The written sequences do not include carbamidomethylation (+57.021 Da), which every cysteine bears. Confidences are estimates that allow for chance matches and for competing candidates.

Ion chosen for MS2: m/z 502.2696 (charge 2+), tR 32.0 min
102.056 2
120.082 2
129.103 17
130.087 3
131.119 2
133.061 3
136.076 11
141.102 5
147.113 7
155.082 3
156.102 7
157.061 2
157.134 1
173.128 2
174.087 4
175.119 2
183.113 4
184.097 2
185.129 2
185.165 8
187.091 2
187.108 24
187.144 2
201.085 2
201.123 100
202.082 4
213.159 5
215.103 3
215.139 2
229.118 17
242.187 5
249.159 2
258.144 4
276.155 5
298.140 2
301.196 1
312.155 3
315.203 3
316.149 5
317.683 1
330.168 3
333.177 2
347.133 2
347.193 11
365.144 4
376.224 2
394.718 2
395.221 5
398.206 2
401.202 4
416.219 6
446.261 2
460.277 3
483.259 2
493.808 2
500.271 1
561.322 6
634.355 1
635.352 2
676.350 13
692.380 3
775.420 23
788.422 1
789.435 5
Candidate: DIVDTIAEK
Confidence in the match: 99%
Mods: none
Monoisotopic mass: 1002.5233 Da
Precursor error: +1.3 ppm
Bond coverage: 7 of 8
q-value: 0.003
Precursor neutral mass: 1002.525 Da
Order taken from the database: D1-I2
Explained peaks:
mz,ion
147.113,y1
276.155,y2
347.193,y3
460.277,y4
561.322,y5
676.350,y6
775.420,y7
229.118,b2
129.103,y1-H2O
130.087,y1-NH3
258.144,y2-H2O
330.168,y3-NH3
201.123,a2
157.134,internal IA-CO
185.129,internal IA
185.165,internal IV-CO
187.108,internal VD-CO
187.144,internal TI-CO
201.085,internal AE
213.159,internal IV
215.103,internal VD
215.139,internal TI
298.140,internal VDT-H2O
316.149,internal VDT
401.202,internal DTIA
102.056,imm(E)

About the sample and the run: Proteolytic enzyme: trypsin. MS2 spectra: HCD, acquired on Q Exactive HF.